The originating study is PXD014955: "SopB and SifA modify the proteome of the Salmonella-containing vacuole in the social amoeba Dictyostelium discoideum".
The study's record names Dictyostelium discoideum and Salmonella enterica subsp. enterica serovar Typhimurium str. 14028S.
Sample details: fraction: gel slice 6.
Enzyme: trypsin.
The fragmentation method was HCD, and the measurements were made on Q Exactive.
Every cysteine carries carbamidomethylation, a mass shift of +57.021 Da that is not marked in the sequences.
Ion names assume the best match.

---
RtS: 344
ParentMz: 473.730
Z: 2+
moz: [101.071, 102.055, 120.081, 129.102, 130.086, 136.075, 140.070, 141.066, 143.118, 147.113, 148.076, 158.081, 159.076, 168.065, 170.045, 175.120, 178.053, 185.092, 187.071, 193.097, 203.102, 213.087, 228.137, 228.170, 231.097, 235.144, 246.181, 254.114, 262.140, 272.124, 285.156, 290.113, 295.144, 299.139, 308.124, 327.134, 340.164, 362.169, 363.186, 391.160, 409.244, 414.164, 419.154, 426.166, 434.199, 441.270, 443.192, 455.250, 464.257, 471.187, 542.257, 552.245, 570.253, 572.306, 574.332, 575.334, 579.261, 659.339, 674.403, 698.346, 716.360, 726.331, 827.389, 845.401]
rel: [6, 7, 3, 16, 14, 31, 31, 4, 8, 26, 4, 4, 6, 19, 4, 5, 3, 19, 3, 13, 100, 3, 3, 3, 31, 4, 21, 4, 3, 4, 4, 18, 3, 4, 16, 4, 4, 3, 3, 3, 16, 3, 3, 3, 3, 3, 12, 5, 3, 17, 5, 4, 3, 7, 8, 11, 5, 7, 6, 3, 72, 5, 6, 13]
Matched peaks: 102.055 [Imm-E], 129.102 [y_1-18], 130.086 [y_1-17], 136.075 [Imm-Y], 147.113 [y_1], 159.076 [EG-28 internal], 187.071 [EG internal], 203.102 [a_2], 213.087 [b_2-18], 228.170 [y_2-18], 231.097 [b_2], 246.181 [y_2], 290.113 [GSY-18 internal], 299.139 [YY-28 internal], 308.124 [GSY internal], 327.134 [YY internal], 409.244 [y_3], 414.164 [SYY internal], 471.187 [GSYY internal], 572.306 [y_4], 659.339 [y_5], 698.346 [y_6-18], 716.360 [y_6], 827.389 [y_7-18], 845.401 [y_7]
Putative IDs:
#1 TEGSYYVK	99%
Intensity explained: 65%; Backbone bonds with an ion: 7 of 7; From protein: Protein disulfide-isomerase 1 (pdi1, Q86IA3); Location: 307-314; Protein's organism: Dictyostelium discoideum